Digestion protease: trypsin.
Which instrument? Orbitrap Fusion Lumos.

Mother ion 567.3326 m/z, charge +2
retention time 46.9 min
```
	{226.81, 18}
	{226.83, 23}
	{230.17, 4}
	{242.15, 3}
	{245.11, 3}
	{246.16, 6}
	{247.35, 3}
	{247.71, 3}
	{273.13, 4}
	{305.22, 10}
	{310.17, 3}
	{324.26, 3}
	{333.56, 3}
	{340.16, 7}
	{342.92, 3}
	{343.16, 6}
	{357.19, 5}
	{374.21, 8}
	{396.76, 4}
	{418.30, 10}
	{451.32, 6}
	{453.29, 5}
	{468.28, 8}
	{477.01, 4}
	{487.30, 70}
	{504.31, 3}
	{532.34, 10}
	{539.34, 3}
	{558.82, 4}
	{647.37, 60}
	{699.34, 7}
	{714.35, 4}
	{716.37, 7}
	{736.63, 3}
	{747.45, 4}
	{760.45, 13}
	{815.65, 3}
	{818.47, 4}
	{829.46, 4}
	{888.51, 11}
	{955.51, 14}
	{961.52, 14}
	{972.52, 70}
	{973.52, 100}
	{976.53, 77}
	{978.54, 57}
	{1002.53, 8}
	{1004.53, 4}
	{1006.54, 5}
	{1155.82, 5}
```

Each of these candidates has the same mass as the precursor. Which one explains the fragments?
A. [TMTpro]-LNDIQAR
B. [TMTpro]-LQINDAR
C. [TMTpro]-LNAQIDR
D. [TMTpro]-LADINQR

It is A, [TMTpro]-LNDIQAR.

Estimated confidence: very likely, 95%
Fragment matches: 246.16 = y2, 374.21 = y3, 487.30 = y4, 716.37 = y6, 418.30 = b1, 532.34 = b2, 647.37 = b3, 760.45 = b4, 888.51 = b5, 357.19 = y3-NH3, 699.34 = y6-NH3, 558.82 = parent-NH3++, 343.16 = internal-NDI, 305.22 = cleaved tag